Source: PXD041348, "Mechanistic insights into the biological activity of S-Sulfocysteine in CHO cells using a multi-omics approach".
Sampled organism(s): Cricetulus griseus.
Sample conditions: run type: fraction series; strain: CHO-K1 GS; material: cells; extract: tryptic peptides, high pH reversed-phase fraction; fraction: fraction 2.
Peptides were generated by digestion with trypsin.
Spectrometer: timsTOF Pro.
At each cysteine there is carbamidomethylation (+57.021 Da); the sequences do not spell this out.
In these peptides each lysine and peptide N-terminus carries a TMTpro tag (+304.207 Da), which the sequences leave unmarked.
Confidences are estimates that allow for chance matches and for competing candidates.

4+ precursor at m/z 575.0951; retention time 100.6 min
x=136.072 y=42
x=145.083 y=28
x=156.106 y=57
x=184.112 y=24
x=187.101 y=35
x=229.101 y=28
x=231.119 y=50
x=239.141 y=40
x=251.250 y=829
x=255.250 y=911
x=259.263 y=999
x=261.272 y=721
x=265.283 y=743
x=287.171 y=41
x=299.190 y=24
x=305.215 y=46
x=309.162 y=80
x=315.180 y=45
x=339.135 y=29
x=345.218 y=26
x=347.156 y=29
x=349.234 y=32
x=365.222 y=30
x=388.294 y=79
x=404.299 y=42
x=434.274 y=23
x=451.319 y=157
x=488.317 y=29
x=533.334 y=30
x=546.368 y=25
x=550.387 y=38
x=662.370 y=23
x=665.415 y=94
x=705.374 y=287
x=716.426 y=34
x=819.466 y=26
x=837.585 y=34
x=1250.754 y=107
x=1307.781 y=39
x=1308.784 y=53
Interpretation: VEGDLKGPEVDVK
Confidence: 0.90
Modifications: only the fixed ones
Formula: C84[13C]21H176N18[15N]6O31
Mass error: +2.3 ppm
Intensity explained: 14%
Bonds covered: 6 of 12
Source protein: Neuroblast differentiation-associated protein AHNAK isoform X20 (Ahnak, A0A9J7GVT0)
Species: Cricetulus griseus
Identified fragments:
x=136.072 y=42 = unassigned
x=145.083 y=28 = unassigned
x=156.106 y=57 = unassigned
x=184.112 y=24 = unassigned
x=187.101 y=35 = unassigned
x=229.101 y=28 = unassigned
x=231.119 y=50 = unassigned
x=239.141 y=40 = unassigned
x=251.250 y=829 = unassigned
x=255.250 y=911 = unassigned
x=259.263 y=999 = unassigned
x=261.272 y=721 = unassigned
x=265.283 y=743 = unassigned
x=287.171 y=41 = unassigned
x=299.190 y=24 = unassigned
x=305.215 y=46 = cleaved tag
x=309.162 y=80 = unassigned
x=315.180 y=45 = unassigned
x=339.135 y=29 = unassigned
x=345.218 y=26 = unassigned
x=347.156 y=29 = unassigned
x=349.234 y=32 = unassigned
x=365.222 y=30 = unassigned
x=388.294 y=79 = unassigned
x=404.299 y=42 = unassigned
x=434.274 y=23 = unassigned
x=451.319 y=157 = y(1)
x=488.317 y=29 = unassigned
x=533.334 y=30 = unassigned
x=546.368 y=25 = unassigned
x=550.387 y=38 = y(2)
x=662.370 y=23 = unassigned
x=665.415 y=94 = y(3)
x=705.374 y=287 = b(4)
x=716.426 y=34 = unassigned
x=819.466 y=26 = unassigned
x=837.585 y=34 = unassigned
x=1250.754 y=107 = b(6)
x=1307.781 y=39 = b(7)
x=1308.784 y=53 = b(7) isotope